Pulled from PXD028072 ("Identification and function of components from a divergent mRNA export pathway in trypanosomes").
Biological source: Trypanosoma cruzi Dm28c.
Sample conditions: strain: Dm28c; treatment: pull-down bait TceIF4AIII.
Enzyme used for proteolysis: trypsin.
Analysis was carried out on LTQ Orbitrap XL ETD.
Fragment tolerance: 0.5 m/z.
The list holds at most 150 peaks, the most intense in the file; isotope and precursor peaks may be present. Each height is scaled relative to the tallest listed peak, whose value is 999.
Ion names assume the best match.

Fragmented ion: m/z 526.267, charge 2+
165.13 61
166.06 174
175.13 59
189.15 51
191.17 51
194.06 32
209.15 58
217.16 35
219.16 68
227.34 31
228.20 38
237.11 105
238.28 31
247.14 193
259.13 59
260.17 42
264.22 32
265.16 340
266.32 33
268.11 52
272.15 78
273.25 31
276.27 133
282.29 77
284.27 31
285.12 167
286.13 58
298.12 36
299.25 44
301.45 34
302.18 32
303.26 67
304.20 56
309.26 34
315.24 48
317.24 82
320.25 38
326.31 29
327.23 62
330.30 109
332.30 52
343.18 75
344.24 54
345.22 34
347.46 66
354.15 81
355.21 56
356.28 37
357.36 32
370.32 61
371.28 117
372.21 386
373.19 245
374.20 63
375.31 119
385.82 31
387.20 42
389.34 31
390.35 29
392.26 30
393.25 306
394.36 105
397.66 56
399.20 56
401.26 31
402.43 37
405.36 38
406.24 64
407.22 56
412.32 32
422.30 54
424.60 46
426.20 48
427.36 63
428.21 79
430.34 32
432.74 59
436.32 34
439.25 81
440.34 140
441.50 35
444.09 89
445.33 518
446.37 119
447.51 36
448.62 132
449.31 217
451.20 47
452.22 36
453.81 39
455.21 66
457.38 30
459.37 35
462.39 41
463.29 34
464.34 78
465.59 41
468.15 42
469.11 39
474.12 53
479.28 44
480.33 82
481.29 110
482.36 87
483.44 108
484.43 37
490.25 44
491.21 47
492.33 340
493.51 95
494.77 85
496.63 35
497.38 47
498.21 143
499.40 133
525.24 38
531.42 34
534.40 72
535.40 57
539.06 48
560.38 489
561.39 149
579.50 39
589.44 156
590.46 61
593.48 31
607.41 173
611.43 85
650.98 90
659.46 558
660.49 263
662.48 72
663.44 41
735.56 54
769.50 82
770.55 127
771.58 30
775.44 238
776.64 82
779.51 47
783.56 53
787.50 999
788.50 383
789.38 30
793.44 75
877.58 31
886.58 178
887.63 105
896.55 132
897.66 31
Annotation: [(175.13, "y1 +R"), (317.24, "y3 +AA"), (445.33, "y4 +Q"), (560.38, "y5 +D"), (659.46, "y6 +V"), (330.30, "y6²⁺"), (787.50, "y7 +Q"), (886.58, "y8 +V"), (166.06, "b1 +(+27.99)-H"), (265.16, "b2 +V"), (393.25, "b3 +Q"), (492.33, "b4 +V"), (607.41, "b5 +D"), (877.58, "b8 +QAA"), (769.50, "y7-H2O"), (247.14, "b2-H2O"), (375.31, "b3-H2O"), (589.44, "b5-H2O"), (394.36, "b3 isotope"), (446.37, "y4 isotope"), (493.51, "b4 isotope"), (561.39, "y5 isotope"), (590.46, "b5-H2O isotope"), (660.49, "y6 isotope"), (788.50, "y7 isotope"), (887.63, "y8 isotope")]
Ranked matches:
1. (+27.99)-HVQVDQAAR 85%
Molecular formula: C43H70N16O15
Monoisotopic mass: 1050.5207 Da
Bonds covered: 7 of 8
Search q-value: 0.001